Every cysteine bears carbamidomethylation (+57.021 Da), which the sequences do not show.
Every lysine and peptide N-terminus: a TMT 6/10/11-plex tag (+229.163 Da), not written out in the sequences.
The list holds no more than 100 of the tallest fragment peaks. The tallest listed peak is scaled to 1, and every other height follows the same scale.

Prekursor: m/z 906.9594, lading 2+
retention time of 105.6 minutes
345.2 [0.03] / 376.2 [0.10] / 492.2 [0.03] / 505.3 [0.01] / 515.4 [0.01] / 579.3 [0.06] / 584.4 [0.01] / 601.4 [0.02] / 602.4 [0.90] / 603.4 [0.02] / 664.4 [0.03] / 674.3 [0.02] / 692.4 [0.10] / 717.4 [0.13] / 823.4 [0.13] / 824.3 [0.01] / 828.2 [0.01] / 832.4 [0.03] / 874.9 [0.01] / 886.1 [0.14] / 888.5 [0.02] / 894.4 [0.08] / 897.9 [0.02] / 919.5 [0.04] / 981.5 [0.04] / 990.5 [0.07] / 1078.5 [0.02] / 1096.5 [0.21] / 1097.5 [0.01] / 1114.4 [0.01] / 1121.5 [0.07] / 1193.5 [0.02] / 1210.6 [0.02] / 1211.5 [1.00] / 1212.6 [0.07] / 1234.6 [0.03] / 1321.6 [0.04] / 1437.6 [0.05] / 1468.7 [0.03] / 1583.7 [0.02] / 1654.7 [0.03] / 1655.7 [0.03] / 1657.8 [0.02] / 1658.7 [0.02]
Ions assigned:
* 345.2 = b1
* 376.2 = y1
* 492.2 = b2
* 505.3 = y2
* 579.3 = b3
* 584.4 = y3-H2O
* 602.4 = y3
* 603.4 = y3 13C
* 664.4 = a4
* 692.4 = b4
* 717.4 = y4
* 823.4 = b5
* 824.3 = b5 13C
* 832.4 = y5
* 894.4 = b6
* 897.9 = p-H2O++
* 919.5 = y6
* 981.5 = b7
* 990.5 = y7
* 1078.5 = b8-H2O
* 1096.5 = b8
* 1097.5 = b8 13C
* 1121.5 = y8
* 1193.5 = b9-H2O
* 1211.5 = b9
* 1212.6 = b9 13C
* 1234.6 = y9
* 1321.6 = y10
* 1437.6 = b11
* 1468.7 = y11
Top candidate: DFSLMASDDPEK, firm
Modifications: only the fixed ones | Calculated monoisotopic mass: 1811.9017 Da | Error: +1.4 ppm | Explained intensity: 90% | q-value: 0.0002 | Protein: Arf-GAP with coiled-coil, ANK repeat and PH domain-containing protein 1 (ACAP1, Q15027) | Residues: 718-729 | Protein's organism: Homo sapiens | Measured neutral mass: 1811.904 Da | Order not shown by the fragments: none

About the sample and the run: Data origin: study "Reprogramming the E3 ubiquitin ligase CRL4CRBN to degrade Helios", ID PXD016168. The sample originates from Homo sapiens. Sample details: run type: fraction series; strain: Jurkat; material: cells; health: T-cell acute lymphoblastic leukemia cell line; time: 4 hours; tmt channels: vehicle (DMSO) x3, ALV1 1 µM, ALV2 1 µM; fraction: 5. For digestion, trypsin was used. The measurements used Orbitrap Fusion Lumos as the mass spectrometer and CID for fragmentation. The fragment scans are low resolution (about ±0.5 m/z).